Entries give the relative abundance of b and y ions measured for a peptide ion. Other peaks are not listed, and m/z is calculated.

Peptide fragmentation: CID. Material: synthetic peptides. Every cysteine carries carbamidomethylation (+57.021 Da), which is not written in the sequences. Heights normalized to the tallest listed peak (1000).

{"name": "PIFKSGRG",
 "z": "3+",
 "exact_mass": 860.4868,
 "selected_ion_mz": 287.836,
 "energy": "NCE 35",
 "peaks": [[504.2889, 50, "y5+"], [486.3075, 125, "b4+"], [382.7243, 925, "y7++"], [376.1939, 525, "y4+"], [358.2125, 225, "b3+"], [326.1823, 1000, "y6++"], [287.1734, 125, "b5++"], [252.6481, 100, "y5++"], [243.6574, 400, "b4++"], [232.1404, 50, "y2+"], [211.1441, 250, "b2+"], [188.6006, 275, "y4++"]]}

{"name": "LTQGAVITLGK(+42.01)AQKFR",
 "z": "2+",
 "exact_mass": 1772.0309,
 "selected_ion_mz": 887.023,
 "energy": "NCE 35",
 "peaks": [[1598.9265, 50, "b15+"], [1558.9064, 10, "y14+"], [1451.8580, 20, "b14+"], [1430.8478, 100, "y13+"], [1373.8263, 50, "y12+"], [1323.7631, 20, "b13+"], [1302.7892, 280, "y11+"], [1203.7208, 790, "y10+"], [1195.7045, 30, "b12+"], [1124.6674, 30, "b11+"], [1090.6367, 1000, "y9+"], [989.5891, 380, "y8+"], [954.5618, 20, "b10+"], [897.5404, 30, "b9+"], [876.5050, 840, "y7+"], [830.4807, 180, "y15++"], [819.4835, 170, "y6+"], [784.4564, 50, "b8+"], [779.9568, 180, "y14++"], [726.4327, 10, "b14++"], [715.9276, 200, "y13++"], [687.4168, 60, "y12++"], [683.4086, 50, "b7+"], [651.8983, 70, "y11++"], [649.3780, 290, "y5+"], [602.3641, 60, "y10++"], [578.3409, 130, "y4+"], [570.3246, 100, "b6+"], [545.8220, 20, "y9++"], [495.2982, 20, "y8++"], [471.2562, 50, "b5+"], [450.2823, 90, "y3+"], [400.2191, 20, "b4+"], [343.1976, 30, "b3+"], [322.1874, 70, "y2+"]]}

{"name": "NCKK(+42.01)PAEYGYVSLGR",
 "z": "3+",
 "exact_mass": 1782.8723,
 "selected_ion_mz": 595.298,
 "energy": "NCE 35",
 "peaks": [[1253.5619, 20, "b10+"], [1211.6055, 10, "y11+"], [1114.5527, 10, "y10+"], [1090.4987, 70, "b9+"], [1043.5156, 70, "y9+"], [1033.4772, 40, "b8+"], [914.4730, 190, "y8+"], [870.4138, 180, "b7+"], [835.4219, 40, "y14++"], [776.8768, 20, "b13++"], [755.4066, 750, "y13++"], [751.4097, 580, "y7+"], [741.3712, 30, "b6+"], [720.3348, 70, "b12++"], [694.3882, 380, "y6+"], [691.3591, 30, "y12++"], [676.8188, 280, "b11++"], [670.3341, 250, "b5+"], [627.2846, 490, "b10++"], [606.3064, 60, "y11++"], [573.2814, 150, "b4+"], [557.7800, 190, "y10++"], [545.7529, 340, "b9++"], [531.3250, 630, "y5+"], [522.2615, 60, "y9++"], [517.2422, 310, "b8++"], [457.7402, 130, "y8++"], [435.7105, 110, "b7++"], [432.2565, 1000, "y4+"], [371.1892, 40, "b6++"], [347.6978, 50, "y6++"], [345.2245, 140, "y3+"], [275.0808, 80, "b2+"], [266.1661, 20, "y5++"], [232.1404, 60, "y2+"]]}

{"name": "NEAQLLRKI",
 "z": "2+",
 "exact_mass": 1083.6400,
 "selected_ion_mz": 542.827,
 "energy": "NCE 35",
 "peaks": [[953.5527, 30, "b8+"], [841.5618, 500, "y7+"], [825.4577, 270, "b7+"], [770.5247, 430, "y6+"], [669.3566, 60, "b6+"], [642.4661, 470, "y5+"], [556.2725, 80, "b5+"], [529.3820, 380, "y4+"], [485.8058, 1000, "y8++"], [477.2800, 220, "b8++"], [443.1885, 100, "b4+"], [421.2845, 690, "y7++"], [416.2980, 310, "y3+"], [413.2325, 30, "b7++"], [385.7660, 20, "y6++"], [315.1299, 260, "b3+"], [260.1969, 110, "y2+"], [244.0928, 390, "b2+"]]}

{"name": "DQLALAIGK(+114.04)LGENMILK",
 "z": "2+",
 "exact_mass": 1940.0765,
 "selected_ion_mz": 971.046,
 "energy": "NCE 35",
 "peaks": [[1794.9783, 30, "b16+"], [1681.8942, 70, "b15+"], [1584.9142, 20, "y14+"], [1568.8101, 10, "b14+"], [1513.8771, 30, "y13+"], [1437.7697, 10, "b13+"], [1400.7930, 240, "y12+"], [1329.7559, 250, "y11+"], [1323.7267, 10, "b12+"], [1216.6719, 1000, "y10+"], [1159.6504, 180, "y9+"], [1137.6626, 150, "b10+"], [1024.5786, 60, "b9+"], [917.5125, 290, "y8+"], [849.5027, 120, "y15++"], [841.4507, 50, "b15++"], [804.4284, 360, "y7+"], [792.9608, 160, "y14++"], [784.9087, 40, "b14++"], [782.4407, 110, "b8+"], [757.4421, 120, "y13++"], [747.4069, 130, "y6+"], [725.4192, 120, "b7+"], [700.9001, 10, "y12++"], [665.3816, 90, "y11++"], [662.3670, 20, "b12++"], [618.3643, 60, "y5+"], [612.3351, 230, "b6+"], [608.8395, 30, "y10++"], [580.3288, 50, "y9++"], [541.2980, 120, "b5+"], [504.3214, 50, "y4+"], [428.2140, 90, "b4+"], [357.1768, 80, "b3+"]]}

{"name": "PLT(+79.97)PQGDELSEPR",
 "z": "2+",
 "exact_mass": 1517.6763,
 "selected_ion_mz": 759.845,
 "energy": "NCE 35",
 "peaks": [[1344.5719, 10, "b12+"], [1308.5468, 10, "y11+"], [1247.5192, 60, "b11+"], [1127.5327, 1000, "y10+"], [1118.4766, 40, "b10+"], [1031.4445, 30, "b9+"], [1030.4800, 30, "y9+"], [902.4214, 190, "y8+"], [845.4000, 40, "y7+"], [789.3179, 90, "b7+"], [730.3730, 170, "y6+"], [711.3190, 830, "y12++"], [674.2909, 20, "b6+"], [654.7770, 70, "y11++"], [617.2695, 70, "b5+"], [601.3304, 100, "y5+"], [564.2700, 150, "y10++"], [489.2109, 20, "b4+"], [488.2463, 100, "y4+"], [401.2143, 110, "y3+"], [392.1581, 390, "b3+"], [272.1717, 210, "y2+"]]}

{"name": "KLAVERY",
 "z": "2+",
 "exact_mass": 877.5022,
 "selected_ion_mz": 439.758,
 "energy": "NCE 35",
 "peaks": [[750.4145, 770, "y6+"], [637.3304, 1000, "y5+"], [566.2933, 170, "y4+"], [541.3344, 30, "b5+"], [467.2249, 110, "y3+"], [412.2918, 50, "b4+"], [375.7109, 20, "y6++"], [349.2214, 50, "b6++"], [338.1823, 70, "y2+"], [313.2234, 30, "b3+"], [242.1863, 80, "b2+"]]}

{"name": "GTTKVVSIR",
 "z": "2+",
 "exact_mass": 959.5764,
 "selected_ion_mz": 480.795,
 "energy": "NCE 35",
 "peaks": [[802.5145, 50, "y7+"], [786.4720, 60, "b8+"], [701.4669, 170, "y6+"], [673.3879, 10, "b7+"], [586.3559, 90, "b6+"], [573.3719, 1000, "y5+"], [487.2875, 120, "b5+"], [474.3035, 730, "y4+"], [452.2847, 120, "y8++"], [401.7609, 360, "y7++"], [388.2191, 50, "b4+"], [375.2350, 250, "y3+"], [351.2371, 180, "y6++"], [288.2030, 40, "y2+"], [260.1241, 10, "b3+"], [175.1190, 100, "y1+"], [159.0764, 20, "b2+"]]}

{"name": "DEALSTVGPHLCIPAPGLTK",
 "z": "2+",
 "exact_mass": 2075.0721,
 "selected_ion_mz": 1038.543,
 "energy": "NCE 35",
 "peaks": [[1828.9261, 60, "b18+"], [1715.8422, 20, "b17+"], [1647.8887, 90, "y16+"], [1561.7679, 660, "b15+"], [1560.8567, 60, "y15+"], [1490.7308, 30, "b14+"], [1459.8090, 130, "y14+"], [1393.6780, 660, "b13+"], [1360.7406, 1000, "y13+"], [1303.7191, 450, "y12+"], [1280.5940, 190, "b12+"], [1206.6664, 70, "y11+"], [1120.5634, 180, "b11+"], [1069.6074, 150, "y10+"], [1007.4792, 140, "b10+"], [981.0298, 320, "y19++"], [965.4906, 70, "b19++"], [956.5234, 310, "y9+"], [916.5085, 200, "y18++"], [914.9667, 30, "b18++"], [880.9900, 110, "y17++"], [870.4203, 40, "b9+"], [858.4247, 20, "b17++"], [824.4480, 200, "y16++"], [796.4927, 110, "y8+"], [780.9319, 110, "y15++"], [773.3676, 20, "b8+"], [730.4081, 90, "y14++"], [716.3461, 20, "b7+"], [683.4086, 550, "y7+"], [680.8739, 120, "y13++"], [652.3632, 20, "y12++"], [617.2777, 20, "b6+"], [603.8368, 20, "y11++"], [586.3559, 40, "y6+"], [516.2300, 130, "b5+"], [515.3188, 640, "y5+"], [429.1980, 60, "b4+"], [418.2660, 10, "y4+"], [361.2445, 20, "y3+"], [316.1139, 50, "b3+"]]}

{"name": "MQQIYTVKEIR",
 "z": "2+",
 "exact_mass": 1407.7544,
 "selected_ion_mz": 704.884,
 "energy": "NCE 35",
 "peaks": [[1234.6500, 60, "b10+"], [1149.6626, 440, "y9+"], [1121.5659, 300, "b9+"], [1021.6041, 380, "y8+"], [992.5234, 20, "b8+"], [908.5200, 1000, "y7+"], [864.4284, 50, "b7+"], [765.3600, 30, "b6+"], [745.4567, 520, "y6+"], [664.3123, 90, "b5+"], [644.4090, 170, "y5+"], [639.3643, 130, "y10++"], [617.8287, 20, "b10++"], [575.3350, 270, "y9++"], [561.2866, 20, "b9++"], [545.3406, 240, "y4+"], [511.3057, 20, "y8++"], [501.2490, 120, "b4+"], [496.7653, 10, "b8++"], [454.7636, 20, "y7++"], [417.2456, 110, "y3+"], [388.1649, 240, "b3+"], [373.2320, 20, "y6++"], [322.7081, 10, "y5++"], [288.2030, 310, "y2+"], [260.1064, 140, "b2+"]]}

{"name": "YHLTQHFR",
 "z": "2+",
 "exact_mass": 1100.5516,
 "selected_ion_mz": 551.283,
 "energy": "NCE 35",
 "peaks": [[927.4471, 60, "b7+"], [801.4366, 1000, "y6+"], [780.3787, 60, "b6+"], [688.3525, 510, "y5+"], [643.3198, 50, "b5+"], [587.3049, 100, "y4+"], [515.2612, 70, "b4+"], [469.7514, 370, "y7++"], [464.2272, 20, "b7++"], [459.2463, 100, "y3+"], [414.2136, 370, "b3+"], [401.2219, 30, "y6++"], [322.1874, 80, "y2+"], [301.1295, 680, "b2+"], [175.1190, 30, "y1+"]]}

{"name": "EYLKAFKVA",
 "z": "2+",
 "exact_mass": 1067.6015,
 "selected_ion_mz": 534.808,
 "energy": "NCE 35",
 "peaks": [[880.4927, 422, "b7+"], [776.5029, 281, "y7+"], [752.3978, 172, "b6+"], [663.4188, 281, "y6+"], [605.3293, 62, "b5+"], [490.2842, 1000, "b8++"], [470.2867, 219, "y8++"], [464.2867, 156, "y4+"], [406.1973, 78, "b3+"], [388.7551, 234, "y7++"], [332.2130, 31, "y6++"], [317.2183, 141, "y3+"], [293.1132, 250, "b2+"], [189.1234, 250, "y2+"]]}